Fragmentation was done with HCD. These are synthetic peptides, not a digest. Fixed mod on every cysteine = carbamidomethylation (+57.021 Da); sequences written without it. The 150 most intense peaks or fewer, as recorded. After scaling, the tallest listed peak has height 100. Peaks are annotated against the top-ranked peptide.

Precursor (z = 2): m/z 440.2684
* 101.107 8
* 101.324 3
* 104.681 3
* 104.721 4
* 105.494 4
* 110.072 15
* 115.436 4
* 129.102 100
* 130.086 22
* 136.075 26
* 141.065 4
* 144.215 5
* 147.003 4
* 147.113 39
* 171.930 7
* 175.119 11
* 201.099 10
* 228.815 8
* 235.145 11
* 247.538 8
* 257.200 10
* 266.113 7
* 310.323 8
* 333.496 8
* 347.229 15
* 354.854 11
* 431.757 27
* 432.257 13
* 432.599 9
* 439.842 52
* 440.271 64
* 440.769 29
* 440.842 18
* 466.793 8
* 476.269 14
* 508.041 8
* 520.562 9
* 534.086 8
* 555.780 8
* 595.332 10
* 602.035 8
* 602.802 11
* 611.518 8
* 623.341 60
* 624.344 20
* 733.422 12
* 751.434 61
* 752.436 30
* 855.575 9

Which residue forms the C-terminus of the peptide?
K, lysine.

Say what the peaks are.
147.113 = y1, 347.229 = y3, 476.269 = y4, 623.341 = y5, 751.434 = y6, 257.200 = b2, 733.422 = b6, 129.102 = y1-H2O, 130.086 = y1-NH3, 101.107 = a1, 431.757 = precursor-NH3^2, 440.271 = precursor^2, 432.257 = precursor-NH3^2 M+1, 624.344 = y5 M+1, 752.436 = y6 M+1

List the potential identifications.
KKFESLK
P(correct): 99%